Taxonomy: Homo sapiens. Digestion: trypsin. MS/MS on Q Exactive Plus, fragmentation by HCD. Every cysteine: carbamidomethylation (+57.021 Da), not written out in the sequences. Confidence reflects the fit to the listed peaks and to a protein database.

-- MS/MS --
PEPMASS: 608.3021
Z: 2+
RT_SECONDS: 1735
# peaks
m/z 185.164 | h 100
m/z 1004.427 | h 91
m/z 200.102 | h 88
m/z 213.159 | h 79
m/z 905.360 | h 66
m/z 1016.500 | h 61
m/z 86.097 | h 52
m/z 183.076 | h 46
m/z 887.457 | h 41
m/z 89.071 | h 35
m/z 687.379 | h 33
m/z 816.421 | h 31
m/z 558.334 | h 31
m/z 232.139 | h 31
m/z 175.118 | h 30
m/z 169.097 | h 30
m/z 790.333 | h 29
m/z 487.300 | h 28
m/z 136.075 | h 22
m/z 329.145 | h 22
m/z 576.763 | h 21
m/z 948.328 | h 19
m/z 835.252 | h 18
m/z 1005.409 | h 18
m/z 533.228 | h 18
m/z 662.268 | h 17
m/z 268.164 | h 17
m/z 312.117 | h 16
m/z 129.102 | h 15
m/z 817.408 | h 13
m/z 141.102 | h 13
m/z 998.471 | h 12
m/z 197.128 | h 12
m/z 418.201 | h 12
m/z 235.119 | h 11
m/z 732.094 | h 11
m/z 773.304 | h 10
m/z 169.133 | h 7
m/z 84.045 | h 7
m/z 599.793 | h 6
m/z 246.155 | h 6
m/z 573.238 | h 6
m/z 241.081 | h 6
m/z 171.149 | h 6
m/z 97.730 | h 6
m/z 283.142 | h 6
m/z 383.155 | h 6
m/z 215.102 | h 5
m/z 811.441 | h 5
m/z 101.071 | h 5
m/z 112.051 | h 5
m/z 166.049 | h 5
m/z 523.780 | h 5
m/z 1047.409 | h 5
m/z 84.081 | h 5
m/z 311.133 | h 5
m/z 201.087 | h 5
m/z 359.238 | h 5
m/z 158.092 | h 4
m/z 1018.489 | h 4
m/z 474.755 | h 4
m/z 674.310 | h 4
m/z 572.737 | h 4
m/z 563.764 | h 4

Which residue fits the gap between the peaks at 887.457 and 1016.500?
Taking the difference yields 129.043, in agreement with glutamate (E), residue mass 129.043.

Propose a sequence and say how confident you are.
- AQEAEEAGAALR: secure, 99%

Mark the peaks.
200.102: b2
1016.500: y10
86.097: immonium L/I
183.076: b2-17
887.457: y9
687.379: y7
816.421: y8
558.334: y6
175.118: y1
487.300: y5
329.145: b3
312.117: b3-17
84.045: immonium E-18
599.793: precursor-17^2
383.155: b4-17
101.071: immonium Q
311.133: b3-18
359.238: y3
158.092: y1-17

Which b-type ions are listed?
b2 and b3.

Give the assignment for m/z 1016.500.
m/z 1016.500 is labelled y10, which refers to the last 10 residues (EAEEAGAALR), charge 1+.

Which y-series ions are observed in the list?
y1, y3, y5, y6, y7, y8, y9 and y10.

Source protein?
Arf-GAP with coiled-coil, ANK repeat and PH domain-containing protein 1 (ACAP1, Q15027), residues 149 to 160.